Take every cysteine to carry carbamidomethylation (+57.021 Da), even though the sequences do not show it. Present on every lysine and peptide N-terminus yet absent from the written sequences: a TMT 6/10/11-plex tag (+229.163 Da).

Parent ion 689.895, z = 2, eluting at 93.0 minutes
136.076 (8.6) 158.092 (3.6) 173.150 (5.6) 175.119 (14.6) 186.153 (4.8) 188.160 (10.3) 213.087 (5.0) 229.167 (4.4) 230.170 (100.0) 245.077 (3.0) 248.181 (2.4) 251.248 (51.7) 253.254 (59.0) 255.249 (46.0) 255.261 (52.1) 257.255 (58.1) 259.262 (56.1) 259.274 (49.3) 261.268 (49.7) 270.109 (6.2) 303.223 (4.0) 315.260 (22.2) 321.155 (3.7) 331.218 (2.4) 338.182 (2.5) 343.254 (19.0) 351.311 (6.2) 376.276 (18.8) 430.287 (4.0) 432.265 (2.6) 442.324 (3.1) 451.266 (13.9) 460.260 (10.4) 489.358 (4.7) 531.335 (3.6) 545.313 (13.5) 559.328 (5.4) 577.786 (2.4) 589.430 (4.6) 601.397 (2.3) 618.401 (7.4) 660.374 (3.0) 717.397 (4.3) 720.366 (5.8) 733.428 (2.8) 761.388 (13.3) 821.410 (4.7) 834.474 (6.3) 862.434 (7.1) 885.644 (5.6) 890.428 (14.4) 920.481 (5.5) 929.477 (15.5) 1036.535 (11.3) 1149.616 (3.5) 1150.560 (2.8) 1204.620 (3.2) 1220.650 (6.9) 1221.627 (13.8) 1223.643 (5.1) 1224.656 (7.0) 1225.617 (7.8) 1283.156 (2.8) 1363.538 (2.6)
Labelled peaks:
intact tag	230.170
a1	315.260
b1	343.254
y1	376.276
b2	430.287
y2	489.358
b3	545.313
y3	618.401
y4	733.428
b5	761.388
y5	834.474
a6	862.434
b6	890.428
y7	1036.535
Best candidate: ISDTDEIK
Probability: 0.99
Alternatives: n/a
Modifications: only the fixed ones; Molecular formula: C54[13C]8H105N11[15N]2O21; Calculated mass: 1377.7757 Da; Matched intensity: 27%; Backbone bonds with an ion: 7 of 7; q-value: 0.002; Organism: Mytilus galloprovincialis; Measured neutral mass: 1377.775 Da; Residues whose order the peaks leave open: none
Likely co-fragmented peptide: TEVTGPDLYR/2 at m/z 690.37, with y1 175.119, y2 338.182, y3 451.266, b2 460.260, b3 559.328, b4 660.374, b5 717.397, y6 720.366, y7 821.410, y8 920.481, b7 929.477

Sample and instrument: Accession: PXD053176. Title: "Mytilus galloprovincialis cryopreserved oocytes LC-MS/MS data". Sample species: Mytilus galloprovincialis. Sample conditions: material: oocytes; multiplexed conditions: seawater control, DMSO 1.5 M, ethylene glycol 1.5 M, each cryoprotectant with flash freezing or monitored slow freezing; fraction: 2. Digestion: trypsin. Measured on LTQ Orbitrap Elite.